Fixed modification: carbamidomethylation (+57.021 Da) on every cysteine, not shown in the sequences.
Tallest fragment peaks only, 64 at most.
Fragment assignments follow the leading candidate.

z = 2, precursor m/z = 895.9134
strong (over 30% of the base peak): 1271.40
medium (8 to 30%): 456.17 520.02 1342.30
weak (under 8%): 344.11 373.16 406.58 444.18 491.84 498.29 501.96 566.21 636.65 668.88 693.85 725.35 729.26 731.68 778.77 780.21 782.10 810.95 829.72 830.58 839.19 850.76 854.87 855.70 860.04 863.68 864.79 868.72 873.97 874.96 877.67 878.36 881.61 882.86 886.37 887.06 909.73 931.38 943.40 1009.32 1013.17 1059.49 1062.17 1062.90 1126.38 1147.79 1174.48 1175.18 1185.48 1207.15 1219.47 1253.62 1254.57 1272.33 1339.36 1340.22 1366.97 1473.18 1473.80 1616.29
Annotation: 501.96 [b5-H2O] | 520.02 [b5] | 729.26 [y5] | 810.95 [y13^2+] | 839.19 [y14^2+] | 860.04 [b8] | 931.38 [y7] | 1059.49 [y8] | 1062.17 [b10] | 1271.40 [y10] | 1272.33 [y10 iso1] | 1340.22 [b12] | 1342.30 [y11]
ID: IGM[Oxidation]MAPDQTTYDYLR (high) or IGMM[Oxidation]APDQTTYDYLR (very low)
The site of the modification is ambiguous.
Modifications: oxidation on M3; Chemical formula: C77H119N19O26S2; Calculated monoisotopic mass: 1789.8015 Da; Mass error: +6.0 ppm; Explained intensity: 57%; Organism: Trichococcus patagoniensis

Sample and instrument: Species: Trichococcus patagoniensis. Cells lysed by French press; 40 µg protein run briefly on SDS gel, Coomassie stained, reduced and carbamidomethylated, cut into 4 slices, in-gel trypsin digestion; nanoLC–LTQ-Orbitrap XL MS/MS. Conditions of this sample: strain: DSM 18806T; material: cells; treatment: growth at 0 °C; extract: French press lysate, in-gel tryptic digest; fraction: gel slice b. Protein digestion was performed with trypsin. Fragmentation was carried out by CID. Fragment masses are of low resolution, good to about 0.5 m/z.